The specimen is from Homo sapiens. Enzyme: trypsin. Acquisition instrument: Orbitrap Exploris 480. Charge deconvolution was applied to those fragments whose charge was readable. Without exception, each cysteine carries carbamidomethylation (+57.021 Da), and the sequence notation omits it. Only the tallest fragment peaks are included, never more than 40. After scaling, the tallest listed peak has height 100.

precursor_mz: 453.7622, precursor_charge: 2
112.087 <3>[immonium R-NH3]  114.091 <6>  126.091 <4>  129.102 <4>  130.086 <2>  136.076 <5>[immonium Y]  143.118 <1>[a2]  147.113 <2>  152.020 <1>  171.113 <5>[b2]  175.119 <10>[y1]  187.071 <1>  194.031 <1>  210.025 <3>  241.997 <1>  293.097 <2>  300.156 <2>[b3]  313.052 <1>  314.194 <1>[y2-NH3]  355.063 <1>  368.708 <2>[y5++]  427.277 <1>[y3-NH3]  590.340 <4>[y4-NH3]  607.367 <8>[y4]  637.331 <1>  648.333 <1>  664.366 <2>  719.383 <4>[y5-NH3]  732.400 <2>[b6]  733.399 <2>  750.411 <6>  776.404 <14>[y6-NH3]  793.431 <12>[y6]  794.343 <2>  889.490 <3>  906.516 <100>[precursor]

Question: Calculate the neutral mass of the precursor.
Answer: From (m/z − 1.00728) × 2 we get 905.510 Da.

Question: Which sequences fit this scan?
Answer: LGEYIRR
Certainty: near certain, 98%

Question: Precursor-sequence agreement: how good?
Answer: Error +1.7 ppm vs. calculated m/z 453.7614.

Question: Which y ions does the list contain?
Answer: y1, y4, y5 and y6.

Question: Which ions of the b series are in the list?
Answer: b2, b3 and b6.

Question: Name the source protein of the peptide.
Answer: Cytoplasmic dynein 1 heavy chain 1 (DYNC1H1, Q14204), residues 2514 to 2520.